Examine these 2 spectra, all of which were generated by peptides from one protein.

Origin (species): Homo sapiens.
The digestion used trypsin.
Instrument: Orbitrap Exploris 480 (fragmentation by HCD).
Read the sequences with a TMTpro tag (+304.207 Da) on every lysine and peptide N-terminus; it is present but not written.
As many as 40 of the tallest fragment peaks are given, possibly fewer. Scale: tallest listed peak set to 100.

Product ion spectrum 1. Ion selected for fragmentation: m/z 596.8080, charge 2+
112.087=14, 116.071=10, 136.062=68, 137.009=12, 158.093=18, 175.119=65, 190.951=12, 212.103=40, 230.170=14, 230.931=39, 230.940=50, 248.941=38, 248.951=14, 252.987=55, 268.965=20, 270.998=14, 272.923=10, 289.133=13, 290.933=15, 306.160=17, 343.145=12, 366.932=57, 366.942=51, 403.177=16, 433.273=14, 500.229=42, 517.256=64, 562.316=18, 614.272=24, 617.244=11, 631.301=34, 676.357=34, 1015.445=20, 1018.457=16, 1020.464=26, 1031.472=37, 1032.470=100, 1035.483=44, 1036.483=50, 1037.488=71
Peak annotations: y1 +R 175.119, y2 +M 306.160, y4 +PN 517.256, y5 +N 631.301, b1 +Q 433.273, b2 +E 562.316, b3 +N 676.357, y1-NH3 158.093, y2-NH3 289.133, y3-NH3 403.177, y4-NH3 500.229, y5-NH3 614.272, internal PNM 343.145, immonium R-NH3 112.087
Putative IDs: {"QENPNMR": "99%"}

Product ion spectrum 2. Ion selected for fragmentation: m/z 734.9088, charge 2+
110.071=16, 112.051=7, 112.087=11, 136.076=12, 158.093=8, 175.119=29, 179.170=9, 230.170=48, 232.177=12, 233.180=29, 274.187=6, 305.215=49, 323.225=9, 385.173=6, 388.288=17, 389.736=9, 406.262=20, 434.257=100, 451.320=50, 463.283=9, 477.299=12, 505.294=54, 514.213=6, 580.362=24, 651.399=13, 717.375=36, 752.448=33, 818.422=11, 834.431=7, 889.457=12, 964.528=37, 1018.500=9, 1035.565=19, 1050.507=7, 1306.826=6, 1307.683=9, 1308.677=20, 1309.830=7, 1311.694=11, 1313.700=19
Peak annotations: y1 +K 451.320, y2 +E 580.362, y3 +A 651.399, y4 +T 752.448, y6 +PD 964.528, y7 +A 1035.565, b1 +E 434.257, b2 +A 505.294, b4 +PD 717.375, b5 +T 818.422, b6 +A 889.457, b7 +E 1018.500, a1 406.262, a2 477.299, internal APDT 385.173, internal PDTAE 514.213, cleaved tag 305.215
Putative IDs: {"EAPDTAEK": "99%"}

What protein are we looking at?
Coiled-coil domain-containing protein 124 (CCDC124, Q96CT7).

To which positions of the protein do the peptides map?
EAPDTAEK (112-119), QENPNMR (186-192).

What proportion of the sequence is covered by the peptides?
The peptides cover 15 of the 223 residues, i.e. 7%.